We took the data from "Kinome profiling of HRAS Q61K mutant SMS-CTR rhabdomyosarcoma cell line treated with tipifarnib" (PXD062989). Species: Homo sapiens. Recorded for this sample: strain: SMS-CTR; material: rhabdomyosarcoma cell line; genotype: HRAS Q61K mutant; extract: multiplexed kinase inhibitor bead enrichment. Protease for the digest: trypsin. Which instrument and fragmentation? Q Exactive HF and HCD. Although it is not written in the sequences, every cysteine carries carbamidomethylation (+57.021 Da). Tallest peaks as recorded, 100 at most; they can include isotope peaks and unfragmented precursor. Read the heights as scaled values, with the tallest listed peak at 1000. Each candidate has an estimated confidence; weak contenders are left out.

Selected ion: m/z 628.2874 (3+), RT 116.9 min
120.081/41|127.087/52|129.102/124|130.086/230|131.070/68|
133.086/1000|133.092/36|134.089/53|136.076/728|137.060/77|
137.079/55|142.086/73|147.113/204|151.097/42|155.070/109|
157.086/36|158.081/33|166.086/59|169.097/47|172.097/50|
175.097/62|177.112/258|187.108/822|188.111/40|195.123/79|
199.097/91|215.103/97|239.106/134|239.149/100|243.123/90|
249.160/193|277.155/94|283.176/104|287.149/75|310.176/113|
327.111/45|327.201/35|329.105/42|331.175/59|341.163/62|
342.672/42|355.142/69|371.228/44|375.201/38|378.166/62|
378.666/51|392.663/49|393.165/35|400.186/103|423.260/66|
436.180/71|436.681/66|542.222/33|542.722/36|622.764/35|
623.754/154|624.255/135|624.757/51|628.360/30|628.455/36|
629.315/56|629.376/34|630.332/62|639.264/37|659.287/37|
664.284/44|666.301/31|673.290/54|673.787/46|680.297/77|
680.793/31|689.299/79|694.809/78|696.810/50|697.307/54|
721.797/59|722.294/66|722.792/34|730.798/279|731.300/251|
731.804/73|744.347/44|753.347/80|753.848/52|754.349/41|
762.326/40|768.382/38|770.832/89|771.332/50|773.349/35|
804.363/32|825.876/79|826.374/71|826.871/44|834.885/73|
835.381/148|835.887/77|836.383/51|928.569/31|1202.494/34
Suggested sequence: DVYIVQDLMETDLYK with a calcium ion in place of two protons (+37.947 Da) (unlocalised) (confidence 0.90)
Peak identities:
mz,ion
187.108,a2
136.076,imm(Y)
130.086,y1-NH3
147.113,y1
129.102,y1-H2O
310.176,y2
215.103,b2
753.347,y12 2+
825.876,y13-H2O 2+
834.885,y13 2+
826.374,y13-H2O 2+ M+1
423.260,y3
378.166,b3
137.079,imm(Y) M+1
697.307,y11 2+ M+1
753.848,y12 2+ M+1
696.810,y11 2+
744.347,y12-H2O 2+
826.871,y13-H2O 2+ M+2
754.349,y12 2+ M+2
188.111,a2 M+1
768.382,y6